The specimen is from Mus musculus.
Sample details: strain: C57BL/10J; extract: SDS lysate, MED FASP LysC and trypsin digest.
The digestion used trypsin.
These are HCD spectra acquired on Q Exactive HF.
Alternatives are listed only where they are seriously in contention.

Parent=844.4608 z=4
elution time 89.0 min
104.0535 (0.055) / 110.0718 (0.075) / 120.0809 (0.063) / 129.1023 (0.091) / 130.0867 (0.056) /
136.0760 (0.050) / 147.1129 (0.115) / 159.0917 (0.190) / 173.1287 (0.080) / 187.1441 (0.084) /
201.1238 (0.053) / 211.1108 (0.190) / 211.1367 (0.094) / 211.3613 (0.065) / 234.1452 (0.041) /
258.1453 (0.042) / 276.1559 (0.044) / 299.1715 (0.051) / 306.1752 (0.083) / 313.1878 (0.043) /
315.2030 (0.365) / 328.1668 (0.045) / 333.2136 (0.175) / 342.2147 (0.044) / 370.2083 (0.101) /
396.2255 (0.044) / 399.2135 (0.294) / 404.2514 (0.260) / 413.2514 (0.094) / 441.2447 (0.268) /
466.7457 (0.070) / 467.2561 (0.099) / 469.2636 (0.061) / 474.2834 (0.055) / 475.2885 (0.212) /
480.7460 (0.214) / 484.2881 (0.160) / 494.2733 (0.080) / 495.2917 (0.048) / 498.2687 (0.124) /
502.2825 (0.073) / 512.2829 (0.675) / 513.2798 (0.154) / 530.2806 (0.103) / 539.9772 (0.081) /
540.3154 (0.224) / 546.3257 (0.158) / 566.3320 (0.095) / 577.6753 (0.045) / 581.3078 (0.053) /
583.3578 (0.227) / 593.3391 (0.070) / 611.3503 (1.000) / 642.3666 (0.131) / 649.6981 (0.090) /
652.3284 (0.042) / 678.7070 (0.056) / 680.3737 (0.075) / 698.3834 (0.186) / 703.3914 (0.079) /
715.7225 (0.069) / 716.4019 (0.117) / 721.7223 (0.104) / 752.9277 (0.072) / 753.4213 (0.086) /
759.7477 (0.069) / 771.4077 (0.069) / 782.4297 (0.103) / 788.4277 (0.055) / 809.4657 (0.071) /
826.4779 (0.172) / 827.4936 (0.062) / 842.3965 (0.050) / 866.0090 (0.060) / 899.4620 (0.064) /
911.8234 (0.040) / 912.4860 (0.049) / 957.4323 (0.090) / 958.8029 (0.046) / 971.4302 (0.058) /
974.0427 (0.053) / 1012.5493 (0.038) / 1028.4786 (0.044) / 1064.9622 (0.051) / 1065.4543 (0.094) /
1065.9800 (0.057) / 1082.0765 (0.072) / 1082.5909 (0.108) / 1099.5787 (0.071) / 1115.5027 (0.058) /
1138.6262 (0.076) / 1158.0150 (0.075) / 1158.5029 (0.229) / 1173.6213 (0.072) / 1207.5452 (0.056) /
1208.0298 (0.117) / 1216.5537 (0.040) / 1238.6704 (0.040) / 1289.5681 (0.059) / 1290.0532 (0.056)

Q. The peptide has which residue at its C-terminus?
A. Residue: lysine (K).

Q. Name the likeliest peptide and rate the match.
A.
1. GRLIQLSRDATGHVLLTDSELSLQEPMVPAK (almost certain)

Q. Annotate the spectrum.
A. 147.1129 [y(1)] | 315.2030 [y(3)] | 642.3666 [y(6)] | 771.4077 [y(7)] | 899.4620 [y(8)] | 1012.5493 [y(9)] | 1099.5787 [y(10)] | 703.3914 [b(13)^2] | 469.2636 [b(13)^3] | 752.9277 [b(14)^2] | 502.2825 [b(14)^3] | 809.4657 [b(15)^2] | 539.9772 [b(15)^3] | 866.0090 [b(16)^2] | 577.6753 [b(16)^3] | 611.3503 [b(17)^3] | 974.0427 [b(18)^2] | 649.6981 [b(18)^3] | 678.7070 [b(19)^3] | 1082.0765 [b(20)^2] | 721.7223 [b(20)^3] | 1138.6262 [b(21)^2] | 788.4277 [b(22)^3] | 1238.6704 [b(23)^2] | 911.8234 [b(25)^3] | 129.1023 [y(1)-H2O] | 130.0867 [y(1)-NH3] | 201.1238 [y(2)-NH3] | 498.2687 [y(9)-NH3^2] | 1173.6213 [b(22)-NH3^2] | 328.1668 [PMV internal] | 104.0535 [immonium M] | 110.0718 [immonium H]

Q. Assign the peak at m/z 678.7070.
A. m/z 678.7070 corresponds to b(19)^3, i.e. the first 19 residues (GRLIQLSRDATGHVLLTDS), charge 3+.

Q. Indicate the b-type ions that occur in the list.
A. b13, b14, b15, b16, b17, b18, b19, b20, b21, b22, b23 and b25.

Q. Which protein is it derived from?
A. Liprin-alpha 4 (Ppfia4, B8QI36), residues 768 to 798.

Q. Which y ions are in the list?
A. y1, y3, y6, y7, y8, y9 and y10.